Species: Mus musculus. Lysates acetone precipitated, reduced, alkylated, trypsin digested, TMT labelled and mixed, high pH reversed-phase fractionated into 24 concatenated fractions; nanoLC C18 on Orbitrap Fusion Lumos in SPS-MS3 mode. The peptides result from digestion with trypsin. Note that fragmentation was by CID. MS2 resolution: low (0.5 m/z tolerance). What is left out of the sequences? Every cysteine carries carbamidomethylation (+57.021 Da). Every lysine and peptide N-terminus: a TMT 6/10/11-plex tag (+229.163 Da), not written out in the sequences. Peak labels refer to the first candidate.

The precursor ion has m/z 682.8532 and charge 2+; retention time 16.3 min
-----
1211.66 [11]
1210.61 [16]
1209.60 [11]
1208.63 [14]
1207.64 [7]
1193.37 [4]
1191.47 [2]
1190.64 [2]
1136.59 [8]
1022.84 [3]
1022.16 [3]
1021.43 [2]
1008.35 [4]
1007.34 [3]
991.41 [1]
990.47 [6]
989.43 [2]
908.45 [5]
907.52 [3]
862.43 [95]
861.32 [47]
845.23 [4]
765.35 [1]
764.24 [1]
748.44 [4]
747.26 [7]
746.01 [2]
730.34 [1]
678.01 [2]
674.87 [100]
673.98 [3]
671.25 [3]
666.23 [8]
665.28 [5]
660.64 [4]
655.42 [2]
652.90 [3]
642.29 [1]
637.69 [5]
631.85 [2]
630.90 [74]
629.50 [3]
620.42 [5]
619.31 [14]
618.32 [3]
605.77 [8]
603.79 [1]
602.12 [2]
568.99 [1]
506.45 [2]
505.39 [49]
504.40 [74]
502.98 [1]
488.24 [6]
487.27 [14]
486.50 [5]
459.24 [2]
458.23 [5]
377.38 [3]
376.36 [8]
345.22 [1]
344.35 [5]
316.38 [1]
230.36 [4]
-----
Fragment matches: 376.36: y1+; 504.40: y2+; 619.31: y3+; 747.26: y4+; 907.52: y5+; 344.35: b1+; 458.23: b2+; 618.32: b3+; 861.32: b5+; 989.43: b6+; 487.27: y2-NH3+; 673.98: p-H2O++; 377.38: y1+ M+1; 459.24: b2+ M+1; 488.24: y2-NH3+ M+1; 620.42: y3+ M+1; 748.44: y4+ M+1
Leading candidate: NNCQDQK
Match confidence: very high
Close rivals: none found
Modified residues: only the fixed ones | Molecular formula: C49[13C]8H95N15[15N]2O19S | Calculated mass: 1363.6920 Da | Mass error: -0.1 ppm | Matched intensity: 29% | Backbone bonds with an ion: 6 of 6 | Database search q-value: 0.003 | Protein match: Calmodulin-regulated spectrin-associated protein 1 (Camsap1, A2AHC3) | Location: 1051-1057 | Precursor neutral mass: 1363.692 Da